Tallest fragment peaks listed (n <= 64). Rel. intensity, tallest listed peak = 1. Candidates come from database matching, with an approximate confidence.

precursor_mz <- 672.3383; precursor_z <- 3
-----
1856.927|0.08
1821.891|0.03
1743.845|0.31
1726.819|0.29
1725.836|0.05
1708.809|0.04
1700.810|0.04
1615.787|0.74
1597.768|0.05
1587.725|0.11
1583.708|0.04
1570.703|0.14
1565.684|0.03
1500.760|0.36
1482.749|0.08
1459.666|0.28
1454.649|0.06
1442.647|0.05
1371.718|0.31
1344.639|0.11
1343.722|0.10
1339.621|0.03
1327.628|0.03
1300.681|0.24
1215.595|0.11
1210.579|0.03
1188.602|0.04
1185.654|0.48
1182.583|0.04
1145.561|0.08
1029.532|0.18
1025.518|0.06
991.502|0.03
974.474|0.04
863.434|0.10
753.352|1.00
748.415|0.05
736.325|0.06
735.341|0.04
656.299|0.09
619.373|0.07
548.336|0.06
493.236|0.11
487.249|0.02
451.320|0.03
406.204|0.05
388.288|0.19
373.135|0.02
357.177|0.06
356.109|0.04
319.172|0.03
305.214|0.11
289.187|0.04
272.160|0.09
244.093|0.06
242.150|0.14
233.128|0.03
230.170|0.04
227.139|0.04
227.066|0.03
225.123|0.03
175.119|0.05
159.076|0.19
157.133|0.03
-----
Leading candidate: SALQDEADK[TMTpro]PYSSGSR (99%)
Modifications: a TMTpro tag on K9 | Monoisotopic mass: 2013.9928 Da | Precursor error: +0.1 ppm | Backbone bonds with an ion: 13 of 15 | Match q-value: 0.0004 | Protein's organism: Rattus norvegicus | Precursor neutral mass: 2013.993 Da | Residues the ladder does not order: S1-A2, G14-S15
Interpreted peaks: y1 (175.119); y3 (319.172); y4 (406.204); y5 (493.236); y6 (656.299); y7 (753.352); y8 (1185.654); y9 (1300.681); y10 (1371.718); y11 (1500.760); y12 (1615.787); y13 (1743.845); y14 (1856.927); b2 (159.076); b3 (272.160); y7-H2O (735.341); y7-NH3 (736.325); y11-H2O (1482.749); y12-H2O (1597.768); y13-H2O (1725.836); y13-NH3 (1726.819); LQ internal (242.150); QD internal (244.093); LQD internal (357.177); QDE internal (373.135); DK[TMTpro] internal (548.336); ADK[TMTpro] internal (619.373); EADK[TMTpro] internal (748.415); whole tag (305.214)

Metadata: Sample organism: Rattus norvegicus. Conditions of this sample: material: hippocampus; time: young adult (8 weeks old at start); tmt mix: ethanol gavage and water gavage rats; fraction: 8. Enzyme used for proteolysis: trypsin. The instrument in this experiment was Q Exactive HF.